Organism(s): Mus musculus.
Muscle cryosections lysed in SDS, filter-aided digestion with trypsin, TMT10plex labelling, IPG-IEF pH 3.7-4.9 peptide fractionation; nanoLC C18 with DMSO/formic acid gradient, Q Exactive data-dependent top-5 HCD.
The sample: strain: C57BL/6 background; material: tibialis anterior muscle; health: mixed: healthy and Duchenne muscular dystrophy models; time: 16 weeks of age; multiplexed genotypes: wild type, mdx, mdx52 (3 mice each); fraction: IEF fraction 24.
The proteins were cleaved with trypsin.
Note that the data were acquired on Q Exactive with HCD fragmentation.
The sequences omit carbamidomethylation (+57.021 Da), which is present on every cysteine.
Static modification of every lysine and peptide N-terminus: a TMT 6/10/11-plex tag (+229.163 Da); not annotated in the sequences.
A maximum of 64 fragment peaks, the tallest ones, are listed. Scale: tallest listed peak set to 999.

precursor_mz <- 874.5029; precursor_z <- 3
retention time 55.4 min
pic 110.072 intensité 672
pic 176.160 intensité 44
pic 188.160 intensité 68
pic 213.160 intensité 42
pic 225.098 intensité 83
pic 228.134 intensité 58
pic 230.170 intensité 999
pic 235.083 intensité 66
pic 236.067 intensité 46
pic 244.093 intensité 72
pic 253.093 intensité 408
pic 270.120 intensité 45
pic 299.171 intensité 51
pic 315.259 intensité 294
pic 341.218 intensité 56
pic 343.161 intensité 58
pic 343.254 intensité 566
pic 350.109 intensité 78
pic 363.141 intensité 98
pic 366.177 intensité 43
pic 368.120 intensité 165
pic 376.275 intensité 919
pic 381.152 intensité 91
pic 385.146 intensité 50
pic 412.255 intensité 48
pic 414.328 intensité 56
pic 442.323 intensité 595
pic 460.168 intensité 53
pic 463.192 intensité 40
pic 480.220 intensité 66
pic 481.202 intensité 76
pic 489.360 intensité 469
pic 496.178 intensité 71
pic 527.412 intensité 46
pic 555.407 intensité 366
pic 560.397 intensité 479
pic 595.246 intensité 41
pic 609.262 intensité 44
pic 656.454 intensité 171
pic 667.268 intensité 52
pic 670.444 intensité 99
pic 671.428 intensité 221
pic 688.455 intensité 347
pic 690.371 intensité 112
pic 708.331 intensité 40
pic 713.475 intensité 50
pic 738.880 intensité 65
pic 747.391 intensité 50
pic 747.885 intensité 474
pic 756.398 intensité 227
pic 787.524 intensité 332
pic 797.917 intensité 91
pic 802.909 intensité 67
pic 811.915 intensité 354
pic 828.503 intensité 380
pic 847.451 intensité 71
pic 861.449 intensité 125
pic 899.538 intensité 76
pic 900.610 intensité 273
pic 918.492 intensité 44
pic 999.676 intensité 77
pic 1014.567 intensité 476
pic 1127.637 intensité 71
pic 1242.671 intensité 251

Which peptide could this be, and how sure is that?
IVITGDADIDHDQVLVQAIK (99%)

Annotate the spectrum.
mz,ion
376.275,y1
489.360,y2
560.397,y3
688.455,y4
787.524,y5
900.610,y6
999.676,y7
343.254,b1
442.323,b2
555.407,b3
656.454,b4
713.475,b5
828.503,b6
899.538,b7
1014.567,b8
1242.671,b10
690.371,b11(2+)
747.885,b12(2+)
811.915,b13(2+)
861.449,b14(2+)
670.444,y4-18
671.428,y4-17
738.880,b12-18(2+)
802.909,b13-18(2+)
315.259,a1
414.328,a2
527.412,a3
213.160,internal-VI
225.098,internal-DH-28
228.134,internal-QV
244.093,internal-DQ
253.093,internal-DH
299.171,internal-VQA
341.218,internal-QVL
343.161,internal-DQV
366.177,internal-IDH
368.120,internal-DHD
381.152,internal-HDQ
412.255,internal-LVQA
480.220,internal-HDQV
481.202,internal-DIDH
496.178,internal-DHDQ
110.072,imm H
230.170,tag ion